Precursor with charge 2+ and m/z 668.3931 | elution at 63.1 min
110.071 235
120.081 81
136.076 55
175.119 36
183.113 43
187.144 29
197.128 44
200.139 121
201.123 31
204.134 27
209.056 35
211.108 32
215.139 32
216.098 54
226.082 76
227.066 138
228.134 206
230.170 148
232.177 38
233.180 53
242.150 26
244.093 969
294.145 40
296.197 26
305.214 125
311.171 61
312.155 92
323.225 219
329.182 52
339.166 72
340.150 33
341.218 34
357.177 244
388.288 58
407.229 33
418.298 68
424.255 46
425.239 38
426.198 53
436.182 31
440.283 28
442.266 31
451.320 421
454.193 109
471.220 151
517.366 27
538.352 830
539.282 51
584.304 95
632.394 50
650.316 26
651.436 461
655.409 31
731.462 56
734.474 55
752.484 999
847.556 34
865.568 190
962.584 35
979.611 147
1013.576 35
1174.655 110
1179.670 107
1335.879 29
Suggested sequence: DQLNITLSK[TMTpro] (near certain)
Modified residues: a TMTpro tag on K9
Elemental formula: C52[13C]7H103N13[15N]2O19
Theoretical neutral mass: 1334.7730 Da
Bonds covered: 7 of 8
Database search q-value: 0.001
Annotated peaks:
ion	m/z
internal LS-H2O	183.11
internal IT-CO	187.14
internal IT-H2O	197.13
internal LN-CO	200.14
internal LS	201.12
internal IT	215.14
a(2)	216.10
b(2)-H2O	226.08
b(2)-NH3	227.07
internal LN	228.13
internal QL	242.15
b(2)	244.09
intact tag	305.21
a(3)	329.18
b(3)-H2O	339.17
b(3)-NH3	340.15
internal LNI	341.22
b(3)	357.18
internal LNIT	442.27
y(1)	451.32
b(4)-NH3	454.19
b(4)	471.22
y(2)	538.35
b(5)	584.30
y(3)	651.44
y(4)-H2O	734.47
y(4)	752.48
y(5)-H2O	847.56
y(5)	865.57
y(6)-NH3	962.58
y(6)	979.61

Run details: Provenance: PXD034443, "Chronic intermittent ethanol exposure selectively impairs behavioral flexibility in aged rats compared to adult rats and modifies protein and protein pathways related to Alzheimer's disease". The sample analysed here came from Rattus norvegicus. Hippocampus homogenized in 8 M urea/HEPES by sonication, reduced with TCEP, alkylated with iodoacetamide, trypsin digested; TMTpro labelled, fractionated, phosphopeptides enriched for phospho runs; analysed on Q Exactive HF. The sample: material: hippocampus; time: young adult (8 weeks old at start); tmt mix: ethanol gavage and water gavage rats; fraction: 22. Protease for the digest: trypsin. Measurements were performed with Q Exactive HF as the instrument.